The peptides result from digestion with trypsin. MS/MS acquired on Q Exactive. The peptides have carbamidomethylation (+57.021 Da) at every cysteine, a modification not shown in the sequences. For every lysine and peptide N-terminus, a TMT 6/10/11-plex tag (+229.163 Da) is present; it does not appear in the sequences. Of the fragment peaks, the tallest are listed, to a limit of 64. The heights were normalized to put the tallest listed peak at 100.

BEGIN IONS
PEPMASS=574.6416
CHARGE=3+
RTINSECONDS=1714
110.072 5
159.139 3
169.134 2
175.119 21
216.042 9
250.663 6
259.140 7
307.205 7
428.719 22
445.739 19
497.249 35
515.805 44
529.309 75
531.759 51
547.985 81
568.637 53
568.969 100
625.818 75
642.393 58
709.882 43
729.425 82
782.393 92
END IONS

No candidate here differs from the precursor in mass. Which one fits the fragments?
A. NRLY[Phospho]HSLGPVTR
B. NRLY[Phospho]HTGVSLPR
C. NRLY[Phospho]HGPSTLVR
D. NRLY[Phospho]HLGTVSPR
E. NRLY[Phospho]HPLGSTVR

A: NRLY[Phospho]HSLGPVTR.

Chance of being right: 0.99
Identified fragments:
- 110.072: H immonium
- 175.119: y1
- 216.042: Y(ph) immonium
- 250.663: b2^2
- 259.140: y2-NH3
- 307.205: b3^2
- 428.719: b4^2
- 497.249: b5^2
- 529.309: y5
- 531.759: b6-H2O^2
- 568.637: precursor-H2O^3
- 568.969: precursor-NH3^3
- 625.818: b8^2
- 642.393: y6
- 729.425: y7